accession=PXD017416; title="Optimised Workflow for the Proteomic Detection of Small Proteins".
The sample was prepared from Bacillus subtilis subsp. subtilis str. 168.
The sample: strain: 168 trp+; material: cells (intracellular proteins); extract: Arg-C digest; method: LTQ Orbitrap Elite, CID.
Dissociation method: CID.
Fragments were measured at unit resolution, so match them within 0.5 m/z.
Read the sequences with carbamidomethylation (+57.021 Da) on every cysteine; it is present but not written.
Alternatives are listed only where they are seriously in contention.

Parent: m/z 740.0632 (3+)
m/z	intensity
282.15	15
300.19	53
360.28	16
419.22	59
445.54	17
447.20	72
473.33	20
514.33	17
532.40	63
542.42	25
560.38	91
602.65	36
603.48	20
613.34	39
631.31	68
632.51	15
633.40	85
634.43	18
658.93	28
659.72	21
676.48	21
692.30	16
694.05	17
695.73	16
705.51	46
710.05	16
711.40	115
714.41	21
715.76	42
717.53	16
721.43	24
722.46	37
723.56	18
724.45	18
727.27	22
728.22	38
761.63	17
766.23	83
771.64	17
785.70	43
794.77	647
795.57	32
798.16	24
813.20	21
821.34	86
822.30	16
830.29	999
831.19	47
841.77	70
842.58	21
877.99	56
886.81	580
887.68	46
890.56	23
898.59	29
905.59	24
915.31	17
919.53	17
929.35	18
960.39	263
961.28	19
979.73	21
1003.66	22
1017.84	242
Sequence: SPDFIAGTLLSLLEKGTENGR - near certain, 99%
Formula: C97H160N26O33
Theoretical neutral mass: 2217.1641 Da
Mass error: +1.6 ppm
Cleavages seen: 11 of 20
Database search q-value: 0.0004
Organism: Bacillus subtilis
Stretches of unproven order: T8-L9, L10-L12, E14-K15, G16-R21
Matched peaks: y6 = 633.40 | y8 +EK = 890.56 | y9 +L = 1003.66 | y12++ +LSL = 658.93 | y14++ +TL = 766.23 | y15++ +G = 794.77 | y16++ +A = 830.29 | y17++ +I = 886.81 | y18++ +F = 960.39 | y19++ +D = 1017.84 | y20+++ +P = 711.40 | b3 +SPD = 300.19 | b4 +F = 447.20 | b5 +I = 560.38 | b6 +A = 631.31 | b5-H2O = 542.42 | b6-H2O = 613.34 | a4 = 419.22 | y6 isotope = 634.43